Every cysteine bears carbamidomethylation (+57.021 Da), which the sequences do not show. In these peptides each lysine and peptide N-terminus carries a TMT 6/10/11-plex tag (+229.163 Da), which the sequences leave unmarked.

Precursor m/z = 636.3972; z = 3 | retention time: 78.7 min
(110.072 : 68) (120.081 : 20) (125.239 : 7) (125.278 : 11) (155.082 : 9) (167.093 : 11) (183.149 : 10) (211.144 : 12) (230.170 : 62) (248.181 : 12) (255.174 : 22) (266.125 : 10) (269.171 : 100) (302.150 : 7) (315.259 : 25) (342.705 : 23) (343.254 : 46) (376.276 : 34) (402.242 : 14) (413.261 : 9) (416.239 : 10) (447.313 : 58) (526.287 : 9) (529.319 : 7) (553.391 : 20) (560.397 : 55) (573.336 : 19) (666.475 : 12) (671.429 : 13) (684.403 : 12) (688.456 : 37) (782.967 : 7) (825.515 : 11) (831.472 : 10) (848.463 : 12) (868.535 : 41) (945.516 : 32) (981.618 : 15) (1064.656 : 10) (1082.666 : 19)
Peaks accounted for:
376.276 y1 +K
447.313 y2 +A
560.397 y3 +I
688.456 y4 +Q
825.515 y5 +H
413.261 y5^2+
782.967 y12^2+
343.254 b1 +I
553.391 b3 +PL
666.475 b4 +L
868.535 b6 +SD
981.618 b7 +L
1082.666 b8 +T
671.429 y4-NH3
1064.656 b8-H2O
315.259 a1
183.149 PL-CO internal
211.144 PL internal
266.125 HQ internal
526.287 PLLSD internal
110.072 imm. H
230.170 tag ion
Rank 1: IPLLSDLTHQIAK 0.99
Chemical formula: C82[13C]8H153N19[15N]2O23
Monoisotopic mass: 1906.1657 Da
Share of listed intensity explained: 63%
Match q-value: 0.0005
Measured neutral mass: 1906.170 Da
Residues whose order the peaks leave open: P2-L3, S5-D6

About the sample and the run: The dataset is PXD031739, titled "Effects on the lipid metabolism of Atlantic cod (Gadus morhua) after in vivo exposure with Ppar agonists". The analysed material came from Gadus morhua. Juvenile male Atlantic cod were injected with the Ppar agonists WY-14,643 or GW501516 at low and high dose, or with solvent control. Liver proteomics with TMT 10-plex labelling was used to study effects on lipid metabolism. The sample: material: liver. enzyme=trypsin. Precursors were fragmented using HCD; instrument: Q Exactive.